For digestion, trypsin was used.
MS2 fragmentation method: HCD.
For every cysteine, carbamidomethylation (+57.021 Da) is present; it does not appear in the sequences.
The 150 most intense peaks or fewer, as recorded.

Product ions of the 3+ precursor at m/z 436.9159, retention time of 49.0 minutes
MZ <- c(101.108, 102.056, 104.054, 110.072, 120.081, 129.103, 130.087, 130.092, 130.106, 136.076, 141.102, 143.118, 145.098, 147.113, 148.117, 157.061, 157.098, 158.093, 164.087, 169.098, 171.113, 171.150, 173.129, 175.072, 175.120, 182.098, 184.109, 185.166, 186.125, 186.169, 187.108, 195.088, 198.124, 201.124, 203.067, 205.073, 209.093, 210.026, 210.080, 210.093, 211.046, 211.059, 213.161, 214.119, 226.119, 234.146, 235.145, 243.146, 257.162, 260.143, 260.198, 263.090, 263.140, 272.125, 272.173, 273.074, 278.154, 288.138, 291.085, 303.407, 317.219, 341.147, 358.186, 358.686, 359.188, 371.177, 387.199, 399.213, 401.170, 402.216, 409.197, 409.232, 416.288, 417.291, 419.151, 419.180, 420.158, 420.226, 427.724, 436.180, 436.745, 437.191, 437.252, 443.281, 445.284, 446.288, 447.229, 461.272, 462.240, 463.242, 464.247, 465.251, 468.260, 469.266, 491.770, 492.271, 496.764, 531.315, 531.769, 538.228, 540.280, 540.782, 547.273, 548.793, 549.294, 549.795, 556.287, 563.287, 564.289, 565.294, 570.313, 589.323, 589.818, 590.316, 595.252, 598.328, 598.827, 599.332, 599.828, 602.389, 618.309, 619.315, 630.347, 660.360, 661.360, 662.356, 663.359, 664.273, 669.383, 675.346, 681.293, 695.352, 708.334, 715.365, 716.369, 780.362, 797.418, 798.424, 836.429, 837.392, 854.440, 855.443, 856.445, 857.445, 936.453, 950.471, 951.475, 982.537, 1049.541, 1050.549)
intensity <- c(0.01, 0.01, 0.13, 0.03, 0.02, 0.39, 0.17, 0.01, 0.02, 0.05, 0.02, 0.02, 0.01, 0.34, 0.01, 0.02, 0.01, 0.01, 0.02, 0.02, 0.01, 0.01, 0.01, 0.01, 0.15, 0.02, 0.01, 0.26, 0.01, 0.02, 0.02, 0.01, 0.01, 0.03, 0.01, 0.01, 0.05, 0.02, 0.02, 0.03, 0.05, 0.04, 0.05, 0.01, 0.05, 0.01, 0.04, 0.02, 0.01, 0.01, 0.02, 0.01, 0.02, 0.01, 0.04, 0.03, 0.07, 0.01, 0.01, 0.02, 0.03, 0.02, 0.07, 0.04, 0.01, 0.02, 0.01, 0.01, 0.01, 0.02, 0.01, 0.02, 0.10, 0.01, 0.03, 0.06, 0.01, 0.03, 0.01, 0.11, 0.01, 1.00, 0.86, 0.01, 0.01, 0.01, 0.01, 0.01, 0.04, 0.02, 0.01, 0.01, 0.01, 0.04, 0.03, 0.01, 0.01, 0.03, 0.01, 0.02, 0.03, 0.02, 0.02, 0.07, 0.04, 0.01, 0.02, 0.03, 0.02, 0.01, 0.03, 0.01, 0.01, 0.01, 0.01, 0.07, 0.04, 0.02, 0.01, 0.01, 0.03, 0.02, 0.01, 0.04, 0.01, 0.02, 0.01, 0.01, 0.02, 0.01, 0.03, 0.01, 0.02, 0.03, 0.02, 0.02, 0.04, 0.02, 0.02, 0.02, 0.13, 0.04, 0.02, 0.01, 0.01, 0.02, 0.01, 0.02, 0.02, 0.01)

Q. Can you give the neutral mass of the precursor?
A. It is 1307.726 Da, since (m/z − 1.00728) × 3 gives that value.

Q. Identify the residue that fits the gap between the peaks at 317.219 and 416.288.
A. Taking the difference yields 99.069, in agreement with valine (V), residue mass 99.068.

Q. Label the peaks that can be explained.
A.
m/z 147.113: y1
m/z 260.198: y2
m/z 317.219: y3
m/z 416.288: y4
m/z 531.315: y5
m/z 660.360: y6
m/z 797.418: y7
m/z 399.213: y7++
m/z 854.440: y8
m/z 427.724: y8++
m/z 982.537: y9
m/z 491.770: y9++
m/z 548.793: y10++
m/z 598.328: y11++
m/z 213.161: b2
m/z 447.229: b8++
m/z 496.764: b9++
m/z 1049.541: b10
m/z 129.103: y1-H2O
m/z 130.087: y1-NH3
m/z 836.429: y8-H2O
m/z 540.280: y10-NH3++
m/z 589.323: y11-H2O++
m/z 589.818: y11-NH3++
m/z 185.166: a2
m/z 272.125: internal-DVG
m/z 401.170: internal-EDVG
m/z 101.108: Imm-K
m/z 102.056: Imm-E
m/z 110.072: Imm-H
m/z 130.106: y1-H2O M+1
m/z 148.117: y1 M+1
m/z 186.169: a2 M+1
m/z 417.291: y4 M+1
m/z 492.271: y9++ M+1
m/z 540.782: y10-NH3++ M+1
m/z 549.294: y10++ M+1
m/z 549.795: y10++ M+2
m/z 590.316: y11-NH3++ M+1
m/z 598.827: y11++ M+1
m/z 599.332: y11++ M+2
m/z 599.828: y11++ M+3
m/z 661.360: y6 M+1
m/z 798.424: y7 M+1
m/z 855.443: y8 M+1
m/z 856.445: y8 M+2
m/z 857.445: y8 M+3
m/z 1050.549: b10 M+1

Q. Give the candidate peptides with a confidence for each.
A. LVNKGHEDVGLK (0.99)

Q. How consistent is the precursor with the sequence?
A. The theoretical value, m/z 436.9139, yields a relative error of +4.7 ppm.

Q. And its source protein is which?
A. Leucine-rich PPR motif-containing protein, mitochondrial (bsf, Q9VJ86), residues 323 to 334.